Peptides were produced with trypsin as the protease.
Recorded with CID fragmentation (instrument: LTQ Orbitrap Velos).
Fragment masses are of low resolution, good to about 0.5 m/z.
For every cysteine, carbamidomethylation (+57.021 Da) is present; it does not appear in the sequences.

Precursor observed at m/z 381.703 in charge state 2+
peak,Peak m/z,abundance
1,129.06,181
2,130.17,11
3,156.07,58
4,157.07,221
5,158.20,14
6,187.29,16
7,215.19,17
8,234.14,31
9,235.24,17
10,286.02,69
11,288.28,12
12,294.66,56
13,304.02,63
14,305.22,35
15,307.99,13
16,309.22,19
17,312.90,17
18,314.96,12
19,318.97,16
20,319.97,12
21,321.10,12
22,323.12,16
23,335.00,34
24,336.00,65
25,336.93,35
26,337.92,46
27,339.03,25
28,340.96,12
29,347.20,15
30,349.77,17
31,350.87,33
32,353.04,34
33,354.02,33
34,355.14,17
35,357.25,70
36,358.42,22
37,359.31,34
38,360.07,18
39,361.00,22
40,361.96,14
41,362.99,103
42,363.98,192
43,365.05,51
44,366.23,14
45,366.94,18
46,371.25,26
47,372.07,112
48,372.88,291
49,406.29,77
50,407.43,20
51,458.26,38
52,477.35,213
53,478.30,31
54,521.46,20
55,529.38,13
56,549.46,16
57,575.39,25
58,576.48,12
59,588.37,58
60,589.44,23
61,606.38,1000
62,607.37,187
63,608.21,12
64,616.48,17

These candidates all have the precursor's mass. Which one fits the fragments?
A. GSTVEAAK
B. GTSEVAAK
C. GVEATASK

The answer is C, GVEATASK. Ion matches (b and y): 3 for A, 2 for B and 13 for C.

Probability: 99%
Assignments: 234.14 = y2 | 305.22 = y3 | 406.29 = y4 | 477.35 = y5 | 606.38 = y6 | 157.07 = b2 | 357.25 = b4 | 458.26 = b5 | 129.06 = a2 or y1-H2O | 372.88 = parent-H2O 2+ | 358.42 = b4 isotope | 407.43 = y4 isotope | 478.30 = y5 isotope | 607.37 = y6 isotope